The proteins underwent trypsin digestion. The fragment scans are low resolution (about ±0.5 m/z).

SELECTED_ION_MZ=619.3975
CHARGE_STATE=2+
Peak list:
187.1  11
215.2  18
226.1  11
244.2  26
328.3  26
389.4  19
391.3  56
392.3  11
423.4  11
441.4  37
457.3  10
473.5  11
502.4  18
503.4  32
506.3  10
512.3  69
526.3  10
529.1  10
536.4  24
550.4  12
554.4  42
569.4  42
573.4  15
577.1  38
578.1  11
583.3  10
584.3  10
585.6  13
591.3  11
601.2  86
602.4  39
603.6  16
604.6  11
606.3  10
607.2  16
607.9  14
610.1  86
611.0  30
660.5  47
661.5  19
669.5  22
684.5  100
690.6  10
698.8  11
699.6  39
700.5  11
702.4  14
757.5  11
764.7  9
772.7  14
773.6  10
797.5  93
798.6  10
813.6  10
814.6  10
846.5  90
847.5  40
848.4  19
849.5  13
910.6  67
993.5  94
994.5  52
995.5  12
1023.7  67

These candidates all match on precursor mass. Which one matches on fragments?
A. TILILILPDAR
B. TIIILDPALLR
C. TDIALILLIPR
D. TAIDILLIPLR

The answer is B, TIIILDPALLR. Totals of matched b and y ions: 9 for A, 11 for B, 1 for C and 1 for D.

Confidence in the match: near certain
Peak annotations: y5 569.4 | y6 684.5 | y7 797.5 | y8 910.6 | y9 1023.7 | y9++ 512.3 | b2 215.2 | b3 328.3 | b4 441.4 | b5 554.4 | b6 669.5 | b4-H2O 423.4 | b5-H2O 536.4 | a2 187.1 | y7 isotope 798.6